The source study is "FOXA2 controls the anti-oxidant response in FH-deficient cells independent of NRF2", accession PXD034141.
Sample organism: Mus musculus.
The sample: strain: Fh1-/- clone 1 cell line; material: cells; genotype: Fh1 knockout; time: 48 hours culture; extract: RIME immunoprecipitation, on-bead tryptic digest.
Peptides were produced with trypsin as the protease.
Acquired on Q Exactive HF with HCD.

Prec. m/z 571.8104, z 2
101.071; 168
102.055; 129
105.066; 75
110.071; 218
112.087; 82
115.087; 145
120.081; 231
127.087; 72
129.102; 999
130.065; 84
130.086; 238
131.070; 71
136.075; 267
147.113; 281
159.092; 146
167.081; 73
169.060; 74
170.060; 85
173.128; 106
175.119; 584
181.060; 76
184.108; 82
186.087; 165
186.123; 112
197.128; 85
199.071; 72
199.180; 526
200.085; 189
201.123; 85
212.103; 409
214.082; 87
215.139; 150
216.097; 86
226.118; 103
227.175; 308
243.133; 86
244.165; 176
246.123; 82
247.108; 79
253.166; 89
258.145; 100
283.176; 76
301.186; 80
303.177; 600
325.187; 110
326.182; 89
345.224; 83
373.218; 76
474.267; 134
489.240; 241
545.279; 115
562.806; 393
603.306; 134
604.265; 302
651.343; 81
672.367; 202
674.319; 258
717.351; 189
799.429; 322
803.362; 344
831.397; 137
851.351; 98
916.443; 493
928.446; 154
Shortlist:
1) LLLEEQQNR (almost certain)
Modifications: none
Calculated mass: 1141.6091 Da
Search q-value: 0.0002
Taxon: Mus musculus
Observed mass: 1141.606 Da
Order not fixed by the main ion series: Q6-N8
Assignments: 175.119 [y1]; 545.279 [y4]; 674.319 [y5]; 803.362 [y6]; 916.443 [y7]; 227.175 [b2]; 199.180 [a2]; 562.806 [precursor-H2O++]; 101.071 [immonium Q]; 102.055 [immonium E]; 112.087 [immonium R-NH3]